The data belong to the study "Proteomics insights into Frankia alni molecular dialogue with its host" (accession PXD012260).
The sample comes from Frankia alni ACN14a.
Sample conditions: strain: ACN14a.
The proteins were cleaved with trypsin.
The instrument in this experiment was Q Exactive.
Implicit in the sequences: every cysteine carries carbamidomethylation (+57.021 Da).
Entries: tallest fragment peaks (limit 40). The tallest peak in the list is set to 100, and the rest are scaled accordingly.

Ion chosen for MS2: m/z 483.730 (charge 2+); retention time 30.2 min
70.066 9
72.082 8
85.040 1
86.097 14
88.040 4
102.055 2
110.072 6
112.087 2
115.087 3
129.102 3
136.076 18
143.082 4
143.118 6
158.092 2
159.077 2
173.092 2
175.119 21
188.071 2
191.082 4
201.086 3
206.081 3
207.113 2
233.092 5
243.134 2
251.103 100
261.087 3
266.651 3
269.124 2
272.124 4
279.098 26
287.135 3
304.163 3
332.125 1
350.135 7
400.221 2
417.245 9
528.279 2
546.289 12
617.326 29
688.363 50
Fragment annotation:
86.097: Imm-L/I
88.040: a1
102.055: Imm-E
112.087: Imm-R-17
115.087: int(AA-28)
136.076: Imm-Y
143.082: int(AA)
158.092: y1-17
173.092: int(AE-28)
175.119: y1
201.086: int(AE)
243.134: int(EI)
251.103: a2
261.087: b2-18
272.124: int(AAE)
279.098: b2
287.135: y2-17
304.163: y2
332.125: b3-18
350.135: b3
400.221: y3-17
417.245: y3
528.279: y4-18
546.289: y4
617.326: y5
688.363: y6
Suggested sequence: DYAAEIER (99%)
Share of listed intensity explained: 86% | Bond coverage: 6 of 7 | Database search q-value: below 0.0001 | From protein: Guanosine pentaphosphatase, also has exopolyphosphatase activity (gppA, Q0RCH1) | Precursor neutral mass: 965.445 Da | Order taken from the database: D1-Y2